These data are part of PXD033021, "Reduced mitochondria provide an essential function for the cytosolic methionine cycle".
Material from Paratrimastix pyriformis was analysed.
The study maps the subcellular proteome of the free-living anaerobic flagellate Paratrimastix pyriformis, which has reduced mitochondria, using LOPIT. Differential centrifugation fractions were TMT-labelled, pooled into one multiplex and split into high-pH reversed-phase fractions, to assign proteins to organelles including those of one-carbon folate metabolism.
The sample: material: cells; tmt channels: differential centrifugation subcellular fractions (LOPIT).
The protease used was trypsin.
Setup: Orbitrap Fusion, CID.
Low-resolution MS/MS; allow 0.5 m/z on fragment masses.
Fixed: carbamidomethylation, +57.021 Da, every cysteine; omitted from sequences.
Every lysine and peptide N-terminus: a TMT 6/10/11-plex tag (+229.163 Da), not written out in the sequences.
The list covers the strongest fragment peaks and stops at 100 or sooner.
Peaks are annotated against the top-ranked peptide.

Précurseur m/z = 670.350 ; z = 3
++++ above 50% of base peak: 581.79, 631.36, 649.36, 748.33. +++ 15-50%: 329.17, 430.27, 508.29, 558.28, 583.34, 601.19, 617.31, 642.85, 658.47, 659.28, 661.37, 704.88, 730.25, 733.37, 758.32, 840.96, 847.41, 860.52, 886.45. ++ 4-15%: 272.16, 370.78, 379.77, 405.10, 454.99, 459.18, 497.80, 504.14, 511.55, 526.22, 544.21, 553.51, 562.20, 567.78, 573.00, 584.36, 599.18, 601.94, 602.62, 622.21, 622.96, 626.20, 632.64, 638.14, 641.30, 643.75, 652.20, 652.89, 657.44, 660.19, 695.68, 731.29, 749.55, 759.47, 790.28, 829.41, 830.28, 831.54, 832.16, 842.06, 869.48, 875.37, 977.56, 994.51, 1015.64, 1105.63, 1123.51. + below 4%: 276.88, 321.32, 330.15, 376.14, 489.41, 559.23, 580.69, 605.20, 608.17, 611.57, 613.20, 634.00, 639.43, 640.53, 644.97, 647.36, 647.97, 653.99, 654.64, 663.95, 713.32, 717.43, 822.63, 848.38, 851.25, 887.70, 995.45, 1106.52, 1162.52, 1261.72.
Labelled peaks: 272.16 -> y2 +PR | 329.17 -> y3 +G | 430.27 -> y4 +T | 544.21 -> y5 +N | 601.19 -> y6 +G | 748.33 -> y7 +F | 847.41 -> y8 +V | 994.51 -> y9 +M[Oxidation] | 497.80 -> y9++ | 1123.51 -> y10 +E | 562.20 -> y10++ | 626.20 -> y11++ +Q | 459.18 -> b3 +GTA | 558.28 -> b4 +V | 758.32 -> b6 +TV | 886.45 -> b7 +Q | 1015.64 -> b8 +E | 508.29 -> b8++ | 1162.52 -> b9 +M[Oxidation] | 581.79 -> b9++ | 1261.72 -> b10 +V | 631.36 -> b10++ | 704.88 -> b11++ +F | 733.37 -> b12++ +G | 840.96 -> b14++ +NT | 526.22 -> y5-H2O | 583.34 -> y6-H2O | 730.25 -> y7-H2O | 617.31 -> y11-H2O++ | 641.30 -> b5-H2O | 622.21 -> b10-H2O++ | 860.52 -> b15-H2O++ | 559.23 -> b4 iso1 | 584.36 -> y6-H2O iso1 | 759.47 -> b6 iso1 | 848.38 -> y8 iso1 | 995.45 -> y9 iso1
What it could be:
1. GTAVTVQEM[Oxidation]VFGNTGPR - 0.99
Explained intensity: 63%
From protein: Pyruvate, phosphate dikinase (PPDK, A0SNX6)
Protein positions: 228-244
Neutral mass: 2008.028 Da